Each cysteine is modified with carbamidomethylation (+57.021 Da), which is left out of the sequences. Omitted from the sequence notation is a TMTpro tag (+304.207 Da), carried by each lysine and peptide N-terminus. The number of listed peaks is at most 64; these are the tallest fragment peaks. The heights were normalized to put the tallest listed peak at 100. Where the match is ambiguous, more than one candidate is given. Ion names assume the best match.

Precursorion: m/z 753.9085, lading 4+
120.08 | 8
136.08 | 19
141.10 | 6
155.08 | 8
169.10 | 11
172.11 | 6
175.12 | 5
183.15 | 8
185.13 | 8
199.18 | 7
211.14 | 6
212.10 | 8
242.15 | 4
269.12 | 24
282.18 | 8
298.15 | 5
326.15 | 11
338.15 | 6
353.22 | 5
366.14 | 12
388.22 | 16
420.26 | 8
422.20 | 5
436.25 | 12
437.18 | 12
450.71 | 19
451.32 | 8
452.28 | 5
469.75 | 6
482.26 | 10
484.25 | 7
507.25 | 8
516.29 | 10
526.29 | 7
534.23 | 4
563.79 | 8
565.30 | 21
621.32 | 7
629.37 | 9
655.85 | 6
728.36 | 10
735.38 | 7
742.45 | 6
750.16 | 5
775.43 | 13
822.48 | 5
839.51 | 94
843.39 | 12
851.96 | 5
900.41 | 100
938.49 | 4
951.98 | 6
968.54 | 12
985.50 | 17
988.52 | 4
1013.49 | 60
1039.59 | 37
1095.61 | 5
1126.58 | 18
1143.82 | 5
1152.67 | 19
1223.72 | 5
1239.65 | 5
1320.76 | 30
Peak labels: y1 +R at 175.12; y4 +QNV at 516.29; y5 +I at 629.37; y6 +L at 742.45; y7 +P at 839.51; y7²⁺ at 420.26; y8 +E at 968.54; y9 +A at 1039.59; y10 +L at 1152.67; y11 +A at 1223.72; y12 +P at 1320.76; y17²⁺ at 851.96; b1 +M at 436.25; b2 +E at 565.30; b3 +Y at 728.36; b4 +D at 843.39; b5 +G at 900.41; b6 +I at 1013.49; b7 +L at 1126.58; b8 +I at 1239.65; y7-NH3 at 822.48; a6 at 985.50; int PA-CO at 141.10; int GP at 155.08; int PA at 169.10; int IA at 185.13; int PL at 211.14; int NP at 212.10; int IQ at 242.15; int PGN at 269.12; int PAL at 282.18; int GPGN at 326.15; int PALA at 353.22; int PLIQ at 452.28; int PALAE at 482.26; imm. Y at 136.08
Match: MEYDGILIAGGPGNPALAEPLIQNVR (99%)
Mods: only the fixed ones
Formula: C128[13C]7H219N33[15N]2O40S
Precursor error: -0.9 ppm
Intensity explained: 75%
Protein match: Carbamoyl-phosphate synthase [ammonia], mitochondrial (CPS1, P31327)
Position in protein: 254-279
Organism: Homo sapiens
Observed mass: 3011.605 Da

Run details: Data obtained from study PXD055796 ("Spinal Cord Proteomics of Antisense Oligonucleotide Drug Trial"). Organism(s): Homo sapiens. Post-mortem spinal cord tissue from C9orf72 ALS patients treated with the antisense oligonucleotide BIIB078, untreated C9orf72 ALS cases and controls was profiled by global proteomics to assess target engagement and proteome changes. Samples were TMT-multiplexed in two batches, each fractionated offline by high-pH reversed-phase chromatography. Conditions of this sample: run type: fraction series; material: spinal cord tissue; extract: high-pH reversed-phase peptide fraction; fraction: 87. Digestion of the proteins employed trypsin. Data were collected with HCD fragmentation on Orbitrap Astral.